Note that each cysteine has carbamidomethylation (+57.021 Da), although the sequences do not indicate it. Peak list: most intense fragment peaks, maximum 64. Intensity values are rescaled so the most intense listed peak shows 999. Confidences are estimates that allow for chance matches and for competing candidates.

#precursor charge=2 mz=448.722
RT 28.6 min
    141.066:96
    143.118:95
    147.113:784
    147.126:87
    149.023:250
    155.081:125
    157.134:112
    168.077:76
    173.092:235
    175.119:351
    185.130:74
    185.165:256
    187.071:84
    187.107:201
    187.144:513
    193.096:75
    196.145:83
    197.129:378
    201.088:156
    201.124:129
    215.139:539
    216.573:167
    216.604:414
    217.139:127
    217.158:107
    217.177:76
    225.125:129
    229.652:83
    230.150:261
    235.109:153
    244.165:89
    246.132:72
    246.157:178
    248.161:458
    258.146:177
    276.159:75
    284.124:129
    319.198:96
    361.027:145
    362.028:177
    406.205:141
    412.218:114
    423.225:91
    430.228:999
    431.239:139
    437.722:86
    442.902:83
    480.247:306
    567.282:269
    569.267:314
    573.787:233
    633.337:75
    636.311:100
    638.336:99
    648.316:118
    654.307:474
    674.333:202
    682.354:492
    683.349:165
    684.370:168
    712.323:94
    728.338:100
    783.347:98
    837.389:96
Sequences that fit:
- ELSSGFEK	0.99
Modifications: none
Neutral mass: 895.429 Da
Stretches of unproven order: E1-L2
Interpreted peaks:
| m/z | ion |
|---|---|
| 147.113 | y1 |
| 276.159 | y2 |
| 423.225 | y3 |
| 480.247 | y4 |
| 567.282 | y5 |
| 654.307 | y6 |
| 258.146 | y2-H2O |
| 406.205 | y3-NH3 |
| 636.311 | y6-H2O |
| 225.125 | b2-H2O |
| 215.139 | a2 |

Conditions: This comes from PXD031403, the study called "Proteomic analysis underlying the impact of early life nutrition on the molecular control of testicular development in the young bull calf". The biological source of the sample is Bos taurus. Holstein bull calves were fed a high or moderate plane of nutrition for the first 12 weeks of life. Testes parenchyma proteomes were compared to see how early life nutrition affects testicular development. Conditions of this sample: material: testes parenchyma. Enzyme: trypsin. Instrument: Q Exactive (fragmentation by HCD).